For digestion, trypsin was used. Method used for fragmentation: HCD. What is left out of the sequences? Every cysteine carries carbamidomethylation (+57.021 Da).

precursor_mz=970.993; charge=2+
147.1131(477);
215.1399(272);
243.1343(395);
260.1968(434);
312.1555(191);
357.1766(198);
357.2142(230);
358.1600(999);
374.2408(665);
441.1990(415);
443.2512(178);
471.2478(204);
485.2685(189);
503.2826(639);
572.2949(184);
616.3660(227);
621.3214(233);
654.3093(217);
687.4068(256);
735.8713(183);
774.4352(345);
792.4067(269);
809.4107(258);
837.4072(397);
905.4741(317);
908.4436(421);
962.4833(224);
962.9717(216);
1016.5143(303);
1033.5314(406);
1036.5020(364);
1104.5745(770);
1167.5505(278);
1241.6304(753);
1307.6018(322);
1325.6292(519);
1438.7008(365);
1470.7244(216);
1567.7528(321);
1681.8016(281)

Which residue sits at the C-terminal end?
K, that is, lysine.

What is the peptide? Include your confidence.
IEDLTQHAQMSAIENLK
Probability correct: 99%

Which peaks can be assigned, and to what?
y1 at 147.1131; y2 at 260.1968; y3 at 374.2408; y4 at 503.2826; y5 at 616.3660; y6 at 687.4068; y7 at 774.4352; y8 at 905.4741; y9 at 1033.5314; y10 at 1104.5745; y11 at 1241.6304; y11++ at 621.3214; y13 at 1470.7244; y13++ at 735.8713; y14++ at 792.4067; b2 at 243.1343; b3 at 358.1600; b4 at 471.2478; b5 at 572.2949; b7 at 837.4072; b8 at 908.4436; b9 at 1036.5020; b10 at 1167.5505; b12 at 1325.6292; b13 at 1438.7008; b14 at 1567.7528; b15 at 1681.8016; y3-NH3 at 357.2142; y4-H2O at 485.2685; y9-NH3 at 1016.5143; b12-H2O at 1307.6018; b12-H2O++ at 654.3093; a2 at 215.1399; a4 at 443.2512; a7 at 809.4107; precursor-NH3++ at 962.4833; IEN internal at 357.1766

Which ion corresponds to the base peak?
The ion b3 accounts for m/z 358.1600: the first 3 residues (IED), charge 1+.

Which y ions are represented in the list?
y1, y2, y3, y4, y5, y6, y7, y8, y9, y10, y11, y13 and y14.

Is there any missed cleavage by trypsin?
Count: 0.

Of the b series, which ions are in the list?
b2, b3, b4, b5, b7, b8, b9, b10, b12, b13, b14 and b15.